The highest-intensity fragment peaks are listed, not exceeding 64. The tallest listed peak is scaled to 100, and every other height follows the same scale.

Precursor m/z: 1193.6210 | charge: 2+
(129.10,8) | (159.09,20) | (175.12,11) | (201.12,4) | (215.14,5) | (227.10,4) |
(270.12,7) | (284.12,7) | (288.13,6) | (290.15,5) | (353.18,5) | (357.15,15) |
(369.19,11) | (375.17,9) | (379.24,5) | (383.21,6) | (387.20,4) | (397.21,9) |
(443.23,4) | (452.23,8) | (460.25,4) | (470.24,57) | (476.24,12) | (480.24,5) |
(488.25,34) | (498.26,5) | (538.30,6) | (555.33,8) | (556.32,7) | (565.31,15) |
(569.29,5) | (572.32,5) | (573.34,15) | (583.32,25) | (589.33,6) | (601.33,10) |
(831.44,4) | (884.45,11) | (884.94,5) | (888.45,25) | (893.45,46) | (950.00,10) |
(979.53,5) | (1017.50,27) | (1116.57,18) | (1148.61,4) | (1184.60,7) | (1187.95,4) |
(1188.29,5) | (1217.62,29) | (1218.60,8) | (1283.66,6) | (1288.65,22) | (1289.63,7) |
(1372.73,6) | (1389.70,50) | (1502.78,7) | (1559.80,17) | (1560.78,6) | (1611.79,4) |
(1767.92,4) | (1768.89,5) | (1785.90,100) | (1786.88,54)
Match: LSWTLPEGITATVEGNQLSVDR
Probability: 99%
Elemental formula: C104H168N28O36; Mass error: +4.1 ppm; Backbone bonds with an ion: 17 of 21; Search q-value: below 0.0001; From protein: Large ribosomal subunit protein uL6 (rplF, B2UQM5); Residues: 33-54; Species: Akkermansia muciniphila; Measured neutral mass: 2385.227 Da; Residues the ladder does not order: L1-S2, P6-E7, N16-Q17, S19-V20
Marked peaks: [(159.09, "imm W"), (175.12, "y1"), (201.12, "b2"), (215.14, "int. TL"), (227.10, "int. PE"), (270.12, "int. WT-H2O"), (284.12, "int. PEG"), (288.13, "int. WT"), (290.15, "y2"), (357.15, "int. SWT-H2O"), (369.19, "b3-H2O"), (375.17, "int. SWT"), (387.20, "b3"), (397.21, "int. LPEG"), (470.24, "b4-H2O"), (476.24, "y4"), (488.25, "b4"), (498.26, "int. PEGIT"), (573.34, "a5"), (583.32, "b5-H2O"), (589.33, "y5"), (601.33, "b5"), (831.44, "y7"), (884.45, "b8"), (884.94, "y17-NH3++"), (888.45, "y8"), (893.45, "y17++"), (950.00, "y18++"), (979.53, "b9-H2O"), (1017.50, "y9"), (1116.57, "y10"), (1184.60, "prec-H2O++"), (1217.62, "y11"), (1288.65, "y12"), (1389.70, "y13"), (1502.78, "y14"), (1559.80, "y15"), (1768.89, "y17-NH3"), (1785.90, "y17")]

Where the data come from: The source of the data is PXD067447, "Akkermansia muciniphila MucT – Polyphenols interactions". The sample material stems from Akkermansia muciniphila ATCC BAA-835. Recorded for this sample: strain: MucT (ATCC BAA-835); material: cells; medium: basal medium; treatment: vehicle control; time: 21 h. Peptides were generated by digestion with trypsin. Instrument = Orbitrap Exploris 480; fragmentation = HCD.